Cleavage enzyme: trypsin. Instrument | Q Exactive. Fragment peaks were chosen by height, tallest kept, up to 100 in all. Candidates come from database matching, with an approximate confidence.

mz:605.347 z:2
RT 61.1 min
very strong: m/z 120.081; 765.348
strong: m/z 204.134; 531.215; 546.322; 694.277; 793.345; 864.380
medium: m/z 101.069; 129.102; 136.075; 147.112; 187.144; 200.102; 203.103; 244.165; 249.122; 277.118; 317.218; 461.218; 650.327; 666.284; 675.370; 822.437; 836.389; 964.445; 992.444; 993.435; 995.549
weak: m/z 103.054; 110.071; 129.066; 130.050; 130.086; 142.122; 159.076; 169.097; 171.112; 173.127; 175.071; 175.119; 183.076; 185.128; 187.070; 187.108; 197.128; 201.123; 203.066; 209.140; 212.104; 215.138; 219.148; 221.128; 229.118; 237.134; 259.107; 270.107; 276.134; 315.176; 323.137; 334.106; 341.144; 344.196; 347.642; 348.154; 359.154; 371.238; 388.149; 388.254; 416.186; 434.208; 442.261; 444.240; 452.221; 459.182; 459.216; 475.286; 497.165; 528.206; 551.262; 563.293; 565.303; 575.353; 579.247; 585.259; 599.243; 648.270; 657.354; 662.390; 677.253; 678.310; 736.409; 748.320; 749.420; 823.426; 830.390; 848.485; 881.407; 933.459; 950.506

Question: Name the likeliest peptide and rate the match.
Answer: {"ITFVSSPAFLK": "99%"}

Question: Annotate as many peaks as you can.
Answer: 120.081 imm F | 129.102 y1-18 | 147.112 y1 | 187.144 a2 | 995.549 y9 | 749.420 y7 | 575.353 y5 | 130.086 y1-17 | 848.485 y8 | 344.196 b3-18 | 197.128 b2-18 | 215.138 b2 | 950.506 b9 | 662.390 y6
Further peaks fit a co-eluting peptide: DSGRDYVAQFEASALGK (3+), giving 203.066 b2 | 204.134 y2 | 317.218 y3 | 388.254 y4 | 416.186 b4 | 475.286 y5 | 531.215 b5 | 546.322 y6 | 675.370 y7 | 694.277 b6 | 793.345 b7 | 822.437 y8 | 864.380 b8 | 992.444 b9